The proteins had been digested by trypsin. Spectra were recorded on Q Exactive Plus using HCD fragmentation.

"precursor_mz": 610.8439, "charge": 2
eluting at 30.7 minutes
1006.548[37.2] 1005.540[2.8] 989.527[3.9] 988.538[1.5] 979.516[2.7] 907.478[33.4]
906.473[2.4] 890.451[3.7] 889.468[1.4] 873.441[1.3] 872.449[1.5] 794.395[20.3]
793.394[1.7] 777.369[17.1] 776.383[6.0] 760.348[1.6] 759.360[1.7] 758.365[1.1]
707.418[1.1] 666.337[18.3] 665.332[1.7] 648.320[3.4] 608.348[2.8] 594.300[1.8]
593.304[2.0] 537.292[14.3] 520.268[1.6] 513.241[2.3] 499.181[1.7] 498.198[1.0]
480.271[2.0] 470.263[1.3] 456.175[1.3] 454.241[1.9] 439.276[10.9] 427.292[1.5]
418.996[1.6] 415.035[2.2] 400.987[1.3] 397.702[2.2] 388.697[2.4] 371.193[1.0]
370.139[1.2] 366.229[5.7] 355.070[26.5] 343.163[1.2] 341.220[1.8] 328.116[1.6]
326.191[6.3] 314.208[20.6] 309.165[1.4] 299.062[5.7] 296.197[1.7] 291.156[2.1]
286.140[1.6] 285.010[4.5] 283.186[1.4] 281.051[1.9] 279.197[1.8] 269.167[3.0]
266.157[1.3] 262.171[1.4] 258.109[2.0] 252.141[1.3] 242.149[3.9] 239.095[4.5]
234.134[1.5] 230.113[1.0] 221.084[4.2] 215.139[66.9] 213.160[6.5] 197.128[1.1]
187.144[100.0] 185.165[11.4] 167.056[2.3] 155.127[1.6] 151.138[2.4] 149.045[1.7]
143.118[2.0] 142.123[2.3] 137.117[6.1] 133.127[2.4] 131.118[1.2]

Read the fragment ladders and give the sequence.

Precursor record: m/z 610.8439 | charge 2+ | neutral mass 1219.673 Da.

y ladder, read from the C-terminal end, beginning with water plus a proton (19.018):
y1 151.138: +132.120 = K(+4.03)
y2 279.197: +128.059 = Q
y3 366.229: +87.032 = S
y4 480.271: +114.042 = N
y5 537.292: +57.021 = G
y6 666.337: +129.045 = E
y7 794.395: +128.058 = Q
y8 907.478: +113.083 = L/I
y9 1006.548: +99.070 = V
Going from the last y ion to the whole peptide (MH+): 214.13 = a gap that could be L/I + T

The b ladder begins at 1.007 (a proton) and is read from the N-terminus:
b2 215.139: +214.132 = a gap that could be L/I + T
b3 314.208: +99.069 = V
b4 427.292: +113.084 = L/I

Together the steps give (214.132 Da)VLQEGNSQK[+4.0251], with each open stretch written as its mass. Leu and Ile weigh the same, so both are written L.

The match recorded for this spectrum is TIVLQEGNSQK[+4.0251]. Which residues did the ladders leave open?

Gap 214.132 -> TI (214.132)
Calculated mass 1219.671 Da; observed 1219.673 Da.

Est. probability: 0.99
Annotation: 133.13 [y1-H2O], 151.14 [y1], 185.17 [internal-IV-CO], 187.14 [a2], 197.13 [b2-H2O], 213.16 [internal-IV], 215.14 [b2], 230.11 [internal-QE-CO], 242.15 [internal-LQ], 258.11 [internal-QE], 262.17 [y2-NH3], 279.20 [y2], 296.20 [b3-H2O], 314.21 [b3], 341.22 [internal-VLQ], 366.23 [y3], 371.19 [internal-LQE], 388.70 [y7-H2O 2+], 397.70 [y7 2+], 427.29 [b4], 454.24 [y8 2+], 470.26 [internal-VLQE], 480.27 [y4], 520.27 [y5-NH3], 537.29 [y5], 648.32 [y6-H2O], 666.34 [y6], 776.38 [y7-H2O], 777.37 [y7-NH3], 794.40 [y7], 889.47 [y8-H2O], 890.45 [y8-NH3], 907.48 [y8], 988.54 [y9-H2O], 989.53 [y9-NH3], 1006.55 [y9]